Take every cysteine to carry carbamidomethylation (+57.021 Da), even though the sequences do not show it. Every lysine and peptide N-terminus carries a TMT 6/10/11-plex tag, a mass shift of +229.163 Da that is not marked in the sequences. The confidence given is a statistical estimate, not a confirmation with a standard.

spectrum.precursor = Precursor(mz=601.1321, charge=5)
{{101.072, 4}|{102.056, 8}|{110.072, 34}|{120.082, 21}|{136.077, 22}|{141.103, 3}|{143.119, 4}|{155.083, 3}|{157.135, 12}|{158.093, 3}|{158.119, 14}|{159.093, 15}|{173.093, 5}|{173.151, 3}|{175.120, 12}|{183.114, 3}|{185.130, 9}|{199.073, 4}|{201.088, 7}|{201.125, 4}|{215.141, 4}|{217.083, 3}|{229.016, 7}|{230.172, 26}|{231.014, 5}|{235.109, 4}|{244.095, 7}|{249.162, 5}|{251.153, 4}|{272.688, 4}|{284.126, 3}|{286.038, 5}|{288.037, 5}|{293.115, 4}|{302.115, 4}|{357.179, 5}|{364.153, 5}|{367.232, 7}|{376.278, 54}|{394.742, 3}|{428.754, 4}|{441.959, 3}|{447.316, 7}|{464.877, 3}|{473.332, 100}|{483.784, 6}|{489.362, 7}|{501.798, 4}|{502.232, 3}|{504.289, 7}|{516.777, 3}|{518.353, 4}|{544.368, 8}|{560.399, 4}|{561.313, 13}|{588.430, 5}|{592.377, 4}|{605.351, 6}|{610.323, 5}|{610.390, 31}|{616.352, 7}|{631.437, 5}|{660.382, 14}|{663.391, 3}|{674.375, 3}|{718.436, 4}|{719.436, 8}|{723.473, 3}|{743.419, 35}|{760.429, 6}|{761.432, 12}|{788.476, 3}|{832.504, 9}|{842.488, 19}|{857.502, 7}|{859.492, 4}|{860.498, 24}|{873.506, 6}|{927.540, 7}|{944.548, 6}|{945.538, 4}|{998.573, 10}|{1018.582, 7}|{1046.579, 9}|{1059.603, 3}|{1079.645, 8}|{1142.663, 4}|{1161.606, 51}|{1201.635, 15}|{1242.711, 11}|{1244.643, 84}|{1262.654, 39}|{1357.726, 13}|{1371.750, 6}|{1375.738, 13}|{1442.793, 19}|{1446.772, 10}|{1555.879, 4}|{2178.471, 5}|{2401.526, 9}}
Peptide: HHGVTVWDTLAIAEYLNEIHPK
Match confidence: 99%
Matched intensity: 73%
Cleavages seen: 20 of 21
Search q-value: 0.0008
Protein match: Glutathione S-transferase (H16_A2861, Q0K7T3)
Measured neutral mass: 3000.624 Da
Order taken from the database: N17-E18
Fragment ions:
imm E: 102.056
imm H: 110.072
imm Y: 136.077
int. LA-CO: 157.135
imm W: 159.093
int. AE-CO: 173.093
int. VT-H2O: 183.114
int. LA: 185.130
int. DT-H2O: 199.073
int. AE: 201.088
int. VT: 201.125
int. TL: 215.141
int. DT: 217.083
cleaved tag: 230.172
int. NE: 244.095
int. IH: 251.153
int. EY: 293.115
int. WD: 302.115
int. LNE: 357.179
int. AEY: 364.153
b1: 367.232
y1: 376.278
y2: 473.332
y6++: 483.784
int. TVWD: 502.232
b2: 504.289
b3: 561.313
y3-H2O: 592.377
y3: 610.390
b4: 660.382
y4: 723.473
b5-H2O: 743.419
b5: 761.432
a6: 832.504
b6-H2O: 842.488
b6: 860.498
a7: 1018.582
b7: 1046.579
y7: 1079.645
b8: 1161.606
y8: 1242.711
b9-H2O: 1244.643
b9: 1262.654
b10-H2O: 1357.726
y9: 1371.750
b10: 1375.738
y10: 1442.793
b11: 1446.772
y11: 1555.879

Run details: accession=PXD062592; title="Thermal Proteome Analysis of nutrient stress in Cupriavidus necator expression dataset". Material from Cupriavidus necator H16 was analysed. Conditions of this sample: strain: H16; material: cells. Digest: trypsin. MS used: Q Exactive. Note that fragments of known charge are reported as if singly charged.